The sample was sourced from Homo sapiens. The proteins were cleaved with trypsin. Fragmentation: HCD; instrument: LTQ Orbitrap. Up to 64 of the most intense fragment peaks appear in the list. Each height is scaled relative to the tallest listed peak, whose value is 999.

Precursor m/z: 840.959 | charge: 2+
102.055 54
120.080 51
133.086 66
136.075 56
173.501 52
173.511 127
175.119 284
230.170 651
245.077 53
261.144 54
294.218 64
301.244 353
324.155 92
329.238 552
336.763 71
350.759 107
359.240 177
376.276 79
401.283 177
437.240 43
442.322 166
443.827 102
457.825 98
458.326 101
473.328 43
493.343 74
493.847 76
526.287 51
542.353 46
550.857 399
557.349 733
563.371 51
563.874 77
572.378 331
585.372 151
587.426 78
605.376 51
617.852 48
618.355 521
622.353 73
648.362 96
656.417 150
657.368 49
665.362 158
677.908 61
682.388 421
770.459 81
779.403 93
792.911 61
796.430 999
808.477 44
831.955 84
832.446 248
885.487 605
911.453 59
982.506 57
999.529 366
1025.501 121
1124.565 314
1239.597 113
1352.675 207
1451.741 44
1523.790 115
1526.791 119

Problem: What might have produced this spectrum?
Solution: [TMT6plex]-VLDVNDNPPELAR [high, 99%]

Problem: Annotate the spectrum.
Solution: 102.06 is immonium E, 175.12 is y1, 230.17 is tag ion, 301.24 is a1, 324.16 is internal PPE, 329.24 is b1, 359.24 is y3, 437.24 is internal PPEL, 442.32 is b2, 557.35 is b3, 656.42 is b4, 665.36 is y6-NH3, 682.39 is y6, 770.46 is b5, 779.40 is y7-NH3, 796.43 is y7, 831.96 is precursor-H2O^2, 832.45 is precursor-NH3^2, 885.49 is b6, 911.45 is y8, 982.51 is b7-NH3, 999.53 is b7, 1025.50 is y9, 1124.57 is y10, 1239.60 is y11, 1352.68 is y12